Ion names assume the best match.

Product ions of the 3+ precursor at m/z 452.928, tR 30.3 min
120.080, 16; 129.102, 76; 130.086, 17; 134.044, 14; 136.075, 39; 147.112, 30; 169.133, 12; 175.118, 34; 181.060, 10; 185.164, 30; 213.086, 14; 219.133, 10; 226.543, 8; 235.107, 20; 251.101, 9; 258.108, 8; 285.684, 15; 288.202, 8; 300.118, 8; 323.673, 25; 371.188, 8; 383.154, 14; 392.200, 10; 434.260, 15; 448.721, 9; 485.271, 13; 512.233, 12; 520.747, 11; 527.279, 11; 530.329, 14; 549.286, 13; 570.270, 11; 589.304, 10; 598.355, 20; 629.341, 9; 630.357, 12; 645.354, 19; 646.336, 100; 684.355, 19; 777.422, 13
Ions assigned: y1-H2O at 129.102; y1-NH3 at 130.086; y1 at 147.112; int PDS at 300.118; y6++ at 323.673; int QEI at 371.188; y4 at 434.260; b4 at 485.271; y5 at 549.286; b5 at 598.355; y6 at 646.336
ID: VKQEILPDSTVK - firm, 99%
Modifications: none
Formula: C60H105N15O20
Monoisotopic mass: 1355.7660 Da
Matched intensity: 44%
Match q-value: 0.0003
Protein: glycerate 2-kinase (Ferpe_1487, H9UDG3)
Protein positions: 17-28
Measured neutral mass: 1355.762 Da

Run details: Source organism: Fervidobacterium pennivorans DSM 9078. Sample details: strain: DSM 9078; genome: CP003260. The proteins had been digested by trypsin. Run on Orbitrap Exploris 480.